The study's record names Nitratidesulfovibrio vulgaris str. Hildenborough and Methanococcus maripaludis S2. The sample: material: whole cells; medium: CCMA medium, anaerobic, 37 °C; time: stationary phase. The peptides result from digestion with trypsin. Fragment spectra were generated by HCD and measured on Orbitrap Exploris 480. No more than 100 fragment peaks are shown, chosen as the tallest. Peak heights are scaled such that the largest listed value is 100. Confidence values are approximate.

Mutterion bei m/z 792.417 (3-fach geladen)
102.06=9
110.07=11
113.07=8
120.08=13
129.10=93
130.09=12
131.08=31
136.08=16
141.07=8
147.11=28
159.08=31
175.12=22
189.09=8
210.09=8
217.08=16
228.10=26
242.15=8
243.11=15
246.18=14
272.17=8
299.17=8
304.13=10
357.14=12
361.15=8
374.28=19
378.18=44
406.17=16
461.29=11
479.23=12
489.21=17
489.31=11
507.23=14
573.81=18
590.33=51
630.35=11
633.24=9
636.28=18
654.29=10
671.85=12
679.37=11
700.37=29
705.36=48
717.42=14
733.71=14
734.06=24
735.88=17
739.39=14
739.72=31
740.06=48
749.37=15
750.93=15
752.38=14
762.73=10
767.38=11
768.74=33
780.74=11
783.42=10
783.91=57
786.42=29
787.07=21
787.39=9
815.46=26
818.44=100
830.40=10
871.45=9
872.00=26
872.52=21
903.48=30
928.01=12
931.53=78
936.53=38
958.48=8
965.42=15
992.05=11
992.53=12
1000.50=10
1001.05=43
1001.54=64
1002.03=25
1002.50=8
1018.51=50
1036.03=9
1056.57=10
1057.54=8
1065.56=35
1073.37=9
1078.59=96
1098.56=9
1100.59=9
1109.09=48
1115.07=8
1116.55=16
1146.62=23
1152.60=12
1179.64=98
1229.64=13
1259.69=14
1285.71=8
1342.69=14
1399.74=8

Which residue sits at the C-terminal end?
The residue is lysine (K).

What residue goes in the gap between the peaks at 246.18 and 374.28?
The spacing comes out at 128.10. That corresponds to lysine (K), residue mass 128.09.

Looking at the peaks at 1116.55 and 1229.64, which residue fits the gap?
Difference 113.09, in line with leucine or isoleucine (L/I) (residue mass 113.08).

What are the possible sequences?
1. ASSEEEIEKILKDGEVEDKVK 0.99

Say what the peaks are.
147.11 y1 +K; 246.18 y2 +V; 374.28 y3 +K; 489.31 y4 +D; 717.42 y6 +VE; 903.48 y8 +GE; 1018.51 y9 +D; 1146.62 y10 +K; 573.81 y10(2+); 1259.69 y11 +L; 630.35 y11(2+); 750.93 y13(2+) +KI; 815.46 y14(2+) +E; 872.00 y15(2+) +I; 936.53 y16(2+) +E; 1001.05 y17(2+) +E; 1065.56 y18(2+) +E; 1109.09 y19(2+) +S; 739.72 y19(3+); 1152.60 y20(2+) +S; 768.74 y20(3+); 159.08 b2 +AS; 633.24 b6; 1116.55 b10; 1229.64 b11 +L; 679.37 b12(2+) +K; 1115.07 b20(2+); 129.10 y1-H2O; 130.09 y1-NH3; 1000.50 y9-H2O; 928.01 y16-NH3(2+); 992.05 y17-H2O(2+); 992.53 y17-NH3(2+); 1056.57 y18-H2O(2+); 141.07 b2-H2O; 228.10 b3-H2O; 357.14 b4-H2O; 1098.56 b10-H2O; 131.08 a2; 786.42 prec-H2O(3+); 102.06 Imm-E; 740.06 y19(3+) isotope